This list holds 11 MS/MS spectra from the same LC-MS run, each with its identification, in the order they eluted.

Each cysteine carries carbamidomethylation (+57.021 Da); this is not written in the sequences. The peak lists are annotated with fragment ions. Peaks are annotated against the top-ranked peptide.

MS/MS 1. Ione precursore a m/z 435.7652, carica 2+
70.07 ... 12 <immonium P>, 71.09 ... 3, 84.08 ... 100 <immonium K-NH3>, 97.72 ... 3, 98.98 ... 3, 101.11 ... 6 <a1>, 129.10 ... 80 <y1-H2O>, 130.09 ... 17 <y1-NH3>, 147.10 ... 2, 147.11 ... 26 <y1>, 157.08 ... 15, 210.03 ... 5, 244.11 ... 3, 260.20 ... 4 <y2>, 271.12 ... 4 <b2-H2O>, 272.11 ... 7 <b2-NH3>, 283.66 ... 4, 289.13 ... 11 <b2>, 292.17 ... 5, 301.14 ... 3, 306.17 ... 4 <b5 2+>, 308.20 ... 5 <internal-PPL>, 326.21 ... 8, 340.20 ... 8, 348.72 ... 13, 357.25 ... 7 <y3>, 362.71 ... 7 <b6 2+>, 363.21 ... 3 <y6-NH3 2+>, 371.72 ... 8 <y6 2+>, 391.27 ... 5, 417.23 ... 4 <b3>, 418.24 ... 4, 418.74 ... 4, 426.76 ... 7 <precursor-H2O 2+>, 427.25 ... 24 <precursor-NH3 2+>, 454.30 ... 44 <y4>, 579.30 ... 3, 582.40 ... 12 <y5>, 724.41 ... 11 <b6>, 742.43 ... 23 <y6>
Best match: KCKPPLK [very high, 99%]
Monoisotopic mass: 869.5157 Da | Explained intensity: 82%

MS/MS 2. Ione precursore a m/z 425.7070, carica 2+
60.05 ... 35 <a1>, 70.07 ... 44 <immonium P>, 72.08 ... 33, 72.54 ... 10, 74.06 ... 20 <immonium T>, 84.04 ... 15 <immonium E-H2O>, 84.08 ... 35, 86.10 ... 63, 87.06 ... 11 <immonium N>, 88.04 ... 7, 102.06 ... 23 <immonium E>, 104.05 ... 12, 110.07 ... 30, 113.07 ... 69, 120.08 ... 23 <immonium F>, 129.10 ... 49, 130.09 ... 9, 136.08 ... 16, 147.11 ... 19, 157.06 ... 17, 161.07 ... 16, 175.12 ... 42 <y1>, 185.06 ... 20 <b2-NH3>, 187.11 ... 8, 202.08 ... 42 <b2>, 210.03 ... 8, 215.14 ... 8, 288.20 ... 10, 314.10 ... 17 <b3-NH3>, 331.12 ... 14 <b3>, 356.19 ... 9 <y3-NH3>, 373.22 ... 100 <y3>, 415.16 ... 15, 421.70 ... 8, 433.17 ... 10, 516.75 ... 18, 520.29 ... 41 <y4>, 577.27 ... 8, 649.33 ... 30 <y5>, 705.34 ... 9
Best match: SNEFPTR [very high, 98%]
Monoisotopic mass: 849.3981 Da | Explained intensity: 50%

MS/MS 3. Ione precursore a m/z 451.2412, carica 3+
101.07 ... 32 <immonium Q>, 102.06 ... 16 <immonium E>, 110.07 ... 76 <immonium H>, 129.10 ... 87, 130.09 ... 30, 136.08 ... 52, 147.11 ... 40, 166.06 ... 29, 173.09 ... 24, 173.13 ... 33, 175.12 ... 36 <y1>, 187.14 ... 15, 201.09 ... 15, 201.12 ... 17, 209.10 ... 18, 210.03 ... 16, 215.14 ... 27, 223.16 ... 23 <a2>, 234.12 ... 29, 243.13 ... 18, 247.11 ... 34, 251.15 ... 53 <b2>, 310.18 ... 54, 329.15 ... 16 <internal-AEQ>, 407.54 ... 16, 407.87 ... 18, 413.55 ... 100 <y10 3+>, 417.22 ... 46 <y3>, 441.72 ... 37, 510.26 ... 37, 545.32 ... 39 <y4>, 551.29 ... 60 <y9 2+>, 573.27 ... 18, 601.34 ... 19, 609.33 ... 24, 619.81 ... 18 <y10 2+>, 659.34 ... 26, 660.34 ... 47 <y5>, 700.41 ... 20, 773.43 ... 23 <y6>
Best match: LHAEQLDKNQR [very high, 99%]
Monoisotopic mass: 1350.7004 Da | Explained intensity: 44%

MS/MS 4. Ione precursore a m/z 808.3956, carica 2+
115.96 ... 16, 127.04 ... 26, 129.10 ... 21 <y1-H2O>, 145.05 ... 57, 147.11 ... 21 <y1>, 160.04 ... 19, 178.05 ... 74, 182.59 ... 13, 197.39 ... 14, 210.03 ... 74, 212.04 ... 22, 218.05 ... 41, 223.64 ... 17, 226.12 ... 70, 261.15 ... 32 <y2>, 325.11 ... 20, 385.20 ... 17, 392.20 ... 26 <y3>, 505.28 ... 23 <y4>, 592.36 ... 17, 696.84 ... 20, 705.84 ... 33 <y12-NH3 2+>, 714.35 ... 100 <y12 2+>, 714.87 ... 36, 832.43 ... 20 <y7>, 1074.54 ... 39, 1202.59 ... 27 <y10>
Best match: STPQQNQQQALMNK [very high, 99%]
Monoisotopic mass: 1614.7784 Da | Explained intensity: 34%

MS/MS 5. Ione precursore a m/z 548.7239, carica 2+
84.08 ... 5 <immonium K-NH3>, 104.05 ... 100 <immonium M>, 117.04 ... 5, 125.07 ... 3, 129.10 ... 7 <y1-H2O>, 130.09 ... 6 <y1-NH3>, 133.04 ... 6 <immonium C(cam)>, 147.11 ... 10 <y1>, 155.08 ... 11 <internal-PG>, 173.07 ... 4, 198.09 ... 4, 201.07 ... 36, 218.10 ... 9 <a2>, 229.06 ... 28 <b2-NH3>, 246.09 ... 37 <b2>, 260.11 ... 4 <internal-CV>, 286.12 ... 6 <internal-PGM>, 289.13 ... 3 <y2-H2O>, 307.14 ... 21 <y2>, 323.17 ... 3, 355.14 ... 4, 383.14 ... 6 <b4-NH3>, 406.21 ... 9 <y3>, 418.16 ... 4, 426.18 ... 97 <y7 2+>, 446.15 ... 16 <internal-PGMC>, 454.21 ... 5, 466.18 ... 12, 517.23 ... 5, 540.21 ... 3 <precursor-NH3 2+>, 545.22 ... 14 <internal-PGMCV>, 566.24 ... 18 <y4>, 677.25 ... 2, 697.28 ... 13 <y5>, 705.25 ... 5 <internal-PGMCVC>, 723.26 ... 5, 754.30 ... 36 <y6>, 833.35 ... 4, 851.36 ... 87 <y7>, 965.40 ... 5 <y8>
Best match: MNPGMCVCK [very high, 99%]
Monoisotopic mass: 1095.4334 Da | Explained intensity: 85%

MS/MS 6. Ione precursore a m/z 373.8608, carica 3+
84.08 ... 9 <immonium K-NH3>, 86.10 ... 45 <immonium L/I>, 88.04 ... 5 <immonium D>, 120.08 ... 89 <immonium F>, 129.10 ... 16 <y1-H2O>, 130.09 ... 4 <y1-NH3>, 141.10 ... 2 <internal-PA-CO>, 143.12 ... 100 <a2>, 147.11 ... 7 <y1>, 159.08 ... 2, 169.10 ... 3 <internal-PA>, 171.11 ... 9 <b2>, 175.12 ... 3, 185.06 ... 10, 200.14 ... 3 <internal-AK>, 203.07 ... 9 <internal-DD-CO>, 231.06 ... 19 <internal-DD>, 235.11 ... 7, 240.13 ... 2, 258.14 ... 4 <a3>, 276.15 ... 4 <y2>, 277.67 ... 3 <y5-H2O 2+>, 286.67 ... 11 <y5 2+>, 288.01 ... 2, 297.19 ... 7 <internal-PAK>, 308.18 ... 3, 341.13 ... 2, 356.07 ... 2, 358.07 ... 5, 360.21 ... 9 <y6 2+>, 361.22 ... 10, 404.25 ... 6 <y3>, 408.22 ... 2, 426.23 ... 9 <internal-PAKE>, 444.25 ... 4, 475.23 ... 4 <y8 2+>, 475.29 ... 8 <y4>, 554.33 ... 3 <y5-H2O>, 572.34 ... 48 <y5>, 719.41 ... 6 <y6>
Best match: GLDDFPAKEK [very high, 99%]
Monoisotopic mass: 1118.5608 Da | Explained intensity: 89%

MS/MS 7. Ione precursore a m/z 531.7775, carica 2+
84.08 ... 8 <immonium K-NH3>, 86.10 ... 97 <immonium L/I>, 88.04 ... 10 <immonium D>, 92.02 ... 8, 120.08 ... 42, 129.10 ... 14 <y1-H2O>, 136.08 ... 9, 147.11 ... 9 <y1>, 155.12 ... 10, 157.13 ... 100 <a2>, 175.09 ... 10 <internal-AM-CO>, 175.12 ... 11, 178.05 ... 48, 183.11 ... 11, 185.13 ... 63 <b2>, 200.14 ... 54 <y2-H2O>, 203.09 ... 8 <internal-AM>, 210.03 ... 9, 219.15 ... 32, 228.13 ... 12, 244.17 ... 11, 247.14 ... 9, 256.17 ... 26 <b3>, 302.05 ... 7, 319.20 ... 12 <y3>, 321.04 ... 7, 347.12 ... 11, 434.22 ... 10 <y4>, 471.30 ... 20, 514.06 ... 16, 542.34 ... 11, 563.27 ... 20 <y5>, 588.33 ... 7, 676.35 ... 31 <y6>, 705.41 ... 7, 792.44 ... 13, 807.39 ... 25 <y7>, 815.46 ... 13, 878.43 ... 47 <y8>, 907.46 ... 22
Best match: ALAMIEDTAK [very high, 99%]
Monoisotopic mass: 1061.5427 Da | Explained intensity: 61%

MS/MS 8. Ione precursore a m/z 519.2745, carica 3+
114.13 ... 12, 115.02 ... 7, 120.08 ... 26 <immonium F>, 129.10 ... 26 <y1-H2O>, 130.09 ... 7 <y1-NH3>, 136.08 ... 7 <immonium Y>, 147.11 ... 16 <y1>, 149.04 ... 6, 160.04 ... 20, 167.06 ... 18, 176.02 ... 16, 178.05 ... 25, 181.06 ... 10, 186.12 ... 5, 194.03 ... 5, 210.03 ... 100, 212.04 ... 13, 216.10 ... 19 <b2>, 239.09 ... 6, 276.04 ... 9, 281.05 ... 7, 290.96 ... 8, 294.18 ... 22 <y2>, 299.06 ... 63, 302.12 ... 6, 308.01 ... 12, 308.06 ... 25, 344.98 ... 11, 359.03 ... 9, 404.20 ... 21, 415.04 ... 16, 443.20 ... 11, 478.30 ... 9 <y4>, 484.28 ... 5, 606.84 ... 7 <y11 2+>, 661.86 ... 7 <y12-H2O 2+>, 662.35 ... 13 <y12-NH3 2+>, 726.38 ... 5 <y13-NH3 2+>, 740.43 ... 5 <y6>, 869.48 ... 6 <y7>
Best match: SQQSAGKEYVAIFK [very high, 99%]
Monoisotopic mass: 1554.8042 Da | Explained intensity: 28%

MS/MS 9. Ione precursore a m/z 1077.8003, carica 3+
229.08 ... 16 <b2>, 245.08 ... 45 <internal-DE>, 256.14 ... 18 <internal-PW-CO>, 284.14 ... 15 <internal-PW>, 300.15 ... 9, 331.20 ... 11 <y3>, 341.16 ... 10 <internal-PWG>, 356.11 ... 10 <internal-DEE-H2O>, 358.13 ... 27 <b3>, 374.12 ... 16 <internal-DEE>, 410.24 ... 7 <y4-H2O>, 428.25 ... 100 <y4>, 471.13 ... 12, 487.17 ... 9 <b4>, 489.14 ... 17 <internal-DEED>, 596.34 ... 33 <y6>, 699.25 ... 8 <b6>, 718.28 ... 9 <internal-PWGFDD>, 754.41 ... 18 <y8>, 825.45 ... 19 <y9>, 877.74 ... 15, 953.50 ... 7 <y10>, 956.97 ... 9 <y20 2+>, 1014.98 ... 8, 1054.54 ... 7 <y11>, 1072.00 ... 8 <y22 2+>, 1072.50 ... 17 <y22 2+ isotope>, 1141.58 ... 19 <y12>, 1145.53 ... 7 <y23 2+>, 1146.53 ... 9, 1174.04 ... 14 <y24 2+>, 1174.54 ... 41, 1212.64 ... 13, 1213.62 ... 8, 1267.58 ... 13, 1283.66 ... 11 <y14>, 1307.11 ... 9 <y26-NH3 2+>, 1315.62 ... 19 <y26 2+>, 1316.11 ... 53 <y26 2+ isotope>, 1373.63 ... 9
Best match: [+42.0106]-ADEEDPWGFDDGGEEEKAASTQAGTPAPPSK [very high, 99%]
Monoisotopic mass: 3230.3800 Da | Explained intensity: 81%

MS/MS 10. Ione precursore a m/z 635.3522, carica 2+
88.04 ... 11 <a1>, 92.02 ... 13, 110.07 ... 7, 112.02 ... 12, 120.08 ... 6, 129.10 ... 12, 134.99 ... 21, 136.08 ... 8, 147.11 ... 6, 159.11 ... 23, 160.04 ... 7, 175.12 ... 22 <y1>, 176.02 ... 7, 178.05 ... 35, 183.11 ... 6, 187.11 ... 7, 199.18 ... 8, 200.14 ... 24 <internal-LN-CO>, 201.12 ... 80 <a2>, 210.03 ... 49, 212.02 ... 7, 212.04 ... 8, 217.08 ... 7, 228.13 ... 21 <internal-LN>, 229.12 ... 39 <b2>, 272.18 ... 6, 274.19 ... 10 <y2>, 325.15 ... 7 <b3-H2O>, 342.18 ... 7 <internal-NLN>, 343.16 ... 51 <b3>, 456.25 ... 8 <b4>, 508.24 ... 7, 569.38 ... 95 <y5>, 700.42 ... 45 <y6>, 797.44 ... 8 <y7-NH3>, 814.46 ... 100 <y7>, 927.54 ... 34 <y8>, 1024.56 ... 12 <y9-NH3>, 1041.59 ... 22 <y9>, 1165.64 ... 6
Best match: DLNLNMPVVVR [very high, 99%]
Monoisotopic mass: 1268.6911 Da | Explained intensity: 69%

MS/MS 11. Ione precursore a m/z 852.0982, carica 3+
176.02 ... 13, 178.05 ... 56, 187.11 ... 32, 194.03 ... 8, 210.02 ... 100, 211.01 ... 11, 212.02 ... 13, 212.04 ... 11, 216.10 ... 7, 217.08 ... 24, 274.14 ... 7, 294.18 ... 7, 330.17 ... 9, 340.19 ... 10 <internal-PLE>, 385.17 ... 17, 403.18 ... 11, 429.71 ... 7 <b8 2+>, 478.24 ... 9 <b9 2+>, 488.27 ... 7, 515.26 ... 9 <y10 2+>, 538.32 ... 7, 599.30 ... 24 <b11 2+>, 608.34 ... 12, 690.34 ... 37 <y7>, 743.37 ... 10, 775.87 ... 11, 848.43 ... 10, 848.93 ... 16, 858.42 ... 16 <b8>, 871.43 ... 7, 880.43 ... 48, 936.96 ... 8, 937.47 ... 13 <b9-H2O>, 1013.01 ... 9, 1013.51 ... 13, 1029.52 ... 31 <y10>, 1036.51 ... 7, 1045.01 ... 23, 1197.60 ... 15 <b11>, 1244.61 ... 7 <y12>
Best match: GHNIAHLDPLEINTPELPGNSSTK [high, 90%]
Monoisotopic mass: 2553.2823 Da | Explained intensity: 26%

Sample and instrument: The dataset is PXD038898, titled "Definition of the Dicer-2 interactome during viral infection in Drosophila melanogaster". Species: Drosophila melanogaster. Recorded for this sample: material: whole adult flies; extract: anti-GFP immunoprecipitate. The sample was digested using trypsin. Instrument | Q Exactive.